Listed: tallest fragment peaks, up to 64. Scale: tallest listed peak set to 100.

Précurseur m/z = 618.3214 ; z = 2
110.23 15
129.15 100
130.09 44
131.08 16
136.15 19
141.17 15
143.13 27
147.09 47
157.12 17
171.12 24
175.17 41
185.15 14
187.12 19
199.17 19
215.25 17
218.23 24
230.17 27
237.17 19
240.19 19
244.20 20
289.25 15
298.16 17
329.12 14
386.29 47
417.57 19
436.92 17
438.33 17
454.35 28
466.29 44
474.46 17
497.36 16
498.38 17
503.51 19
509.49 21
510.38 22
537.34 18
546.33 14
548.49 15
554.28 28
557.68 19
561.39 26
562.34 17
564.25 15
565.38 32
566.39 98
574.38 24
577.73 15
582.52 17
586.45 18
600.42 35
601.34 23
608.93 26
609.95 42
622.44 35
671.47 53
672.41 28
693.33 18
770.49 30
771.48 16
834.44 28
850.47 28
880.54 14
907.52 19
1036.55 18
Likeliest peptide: [Carbamidomethyl]-GDVHVGVEPAAK (85%)
Formula: C53H86N16O18; Calculated mass: 1234.6306 Da; Matched intensity: 42%; Backbone bonds with an ion: 10 of 11; Stretches of unproven order: V7-E8
Annotated peaks:
immonium H 110.23
y(1)-H2O 129.15
y(1) 147.09
y(2) 218.23
b(2) 230.17
y(3) 289.25
b(3) 329.12
y(4) 386.29
a(4) 438.33
y(9)++ 454.35
b(4) 466.29
y(5)-H2O 497.36
y(5)-NH3 498.38
a(5) 537.34
y(11)++ 561.39
b(5) 565.38
b(6) 622.44
y(7) 671.47
y(7) 13C 672.41
y(8) 770.49
y(8) 13C 771.48
b(8) 850.47
y(9) 907.52

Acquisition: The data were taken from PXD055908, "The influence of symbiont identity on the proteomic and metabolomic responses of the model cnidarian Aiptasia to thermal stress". The sample derives from Exaiptasia diaphana. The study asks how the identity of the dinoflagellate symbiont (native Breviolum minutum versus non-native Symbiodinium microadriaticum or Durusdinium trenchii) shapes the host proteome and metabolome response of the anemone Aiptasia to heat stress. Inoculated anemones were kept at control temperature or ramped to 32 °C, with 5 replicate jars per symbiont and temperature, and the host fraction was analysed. The sample: material: host tissue fraction (symbionts removed). Proteins were digested with trypsin. Fragmentation: HCD; instrument: Orbitrap Fusion Lumos. Fragment tolerance: 0.5 m/z.